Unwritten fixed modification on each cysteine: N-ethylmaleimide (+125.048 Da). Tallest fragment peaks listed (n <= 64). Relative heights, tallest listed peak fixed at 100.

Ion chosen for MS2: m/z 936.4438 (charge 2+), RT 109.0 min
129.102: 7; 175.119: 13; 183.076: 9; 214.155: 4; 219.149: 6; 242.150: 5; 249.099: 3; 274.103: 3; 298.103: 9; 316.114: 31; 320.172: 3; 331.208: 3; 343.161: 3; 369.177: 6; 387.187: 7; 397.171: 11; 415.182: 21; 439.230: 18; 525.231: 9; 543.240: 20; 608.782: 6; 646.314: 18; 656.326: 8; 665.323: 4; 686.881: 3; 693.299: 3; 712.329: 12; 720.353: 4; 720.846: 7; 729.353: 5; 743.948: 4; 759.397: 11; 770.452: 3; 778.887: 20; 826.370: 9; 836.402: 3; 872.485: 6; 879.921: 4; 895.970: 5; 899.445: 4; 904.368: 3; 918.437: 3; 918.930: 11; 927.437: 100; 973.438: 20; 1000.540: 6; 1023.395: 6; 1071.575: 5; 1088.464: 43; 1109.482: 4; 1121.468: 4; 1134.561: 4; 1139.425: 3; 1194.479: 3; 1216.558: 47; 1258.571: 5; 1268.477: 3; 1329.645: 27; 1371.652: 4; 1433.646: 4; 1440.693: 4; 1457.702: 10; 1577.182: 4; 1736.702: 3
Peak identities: [(175.12, "y1"), (183.08, "b2-H2O"), (214.16, "int QI-CO"), (242.15, "int QI"), (274.10, "int GTD"), (298.10, "b3-H2O"), (316.11, "b3"), (343.16, "int DVQ"), (387.19, "a4"), (397.17, "b4-H2O"), (415.18, "b4"), (439.23, "y3"), (525.23, "b5-H2O"), (543.24, "b5"), (608.78, "y10^2"), (656.33, "b6"), (665.32, "y11^2"), (712.33, "y6"), (720.35, "y12-H2O^2"), (720.85, "y12-NH3^2"), (729.35, "y12^2"), (778.89, "y13^2"), (826.37, "y7"), (836.40, "y14^2"), (879.92, "y15^2"), (899.45, "b8"), (927.44, "precursor-H2O^2"), (973.44, "y8"), (1088.46, "y9"), (1216.56, "y10"), (1329.65, "y11"), (1433.65, "b13"), (1457.70, "y12")]
Peptide: (ac)-ASDVQIKDFNGTDYTR (prob. 0.80); alternatively other (prob. 0.20)

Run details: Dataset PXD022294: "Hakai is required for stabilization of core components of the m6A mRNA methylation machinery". Biological source: Drosophila melanogaster. Experimental condition: strain: S2R+; material: cells; genotype: control knockdown (lacZ dsRNA). Protease: trypsin. Peptides were fragmented with HCD and the spectra were recorded on Q Exactive Plus.